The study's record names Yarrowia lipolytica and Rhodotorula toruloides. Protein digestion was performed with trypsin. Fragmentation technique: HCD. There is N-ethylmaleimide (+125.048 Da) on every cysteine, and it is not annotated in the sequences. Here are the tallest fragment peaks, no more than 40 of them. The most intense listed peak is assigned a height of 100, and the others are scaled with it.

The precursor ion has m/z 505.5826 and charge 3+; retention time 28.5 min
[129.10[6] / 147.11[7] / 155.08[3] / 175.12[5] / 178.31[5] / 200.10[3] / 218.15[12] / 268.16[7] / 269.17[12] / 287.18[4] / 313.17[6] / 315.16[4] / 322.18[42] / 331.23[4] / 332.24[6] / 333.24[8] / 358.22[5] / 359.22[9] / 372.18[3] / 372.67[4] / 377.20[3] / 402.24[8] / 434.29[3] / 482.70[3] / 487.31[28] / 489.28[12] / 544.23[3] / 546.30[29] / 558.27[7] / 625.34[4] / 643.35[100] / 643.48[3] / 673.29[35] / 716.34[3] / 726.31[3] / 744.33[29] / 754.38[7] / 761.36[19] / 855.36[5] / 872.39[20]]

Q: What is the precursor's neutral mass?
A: That works out to 1513.726 Da: (m/z − 1.00728) × 3.

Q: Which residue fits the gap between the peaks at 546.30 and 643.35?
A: The gap amounts to 97.05; the matching residue is proline (P) at residue mass 97.05.

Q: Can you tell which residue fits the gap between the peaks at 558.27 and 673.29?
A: Gap of 115.02 observed, consistent with residue mass 115.03 for aspartate (D).

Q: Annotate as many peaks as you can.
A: 155.08 = PG internal, 175.12 = y1, 200.10 = AQ internal, 313.17 = y7-H2O++, 315.16 = b3, 322.18 = y7++, 372.18 = b4, 372.67 = b7++, 377.20 = y8-H2O++, 402.24 = y4, 489.28 = y5, 546.30 = y6, 558.27 = b5, 625.34 = y7-H2O, 643.35 = y7, 673.29 = b6, 726.31 = b7-H2O, 744.33 = b7, 754.38 = y8-NH3, 855.36 = b8-NH3, 872.39 = b8

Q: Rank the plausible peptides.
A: KGEGWDAQPGSGAVR
Match confidence: 0.99
Close rivals: none in contention

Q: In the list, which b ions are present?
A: b3, b4, b5, b6, b7 and b8.

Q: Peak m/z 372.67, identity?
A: The signal at m/z 372.67 is annotated b7++: the first 7 residues (KGEGWDA), charge 2+.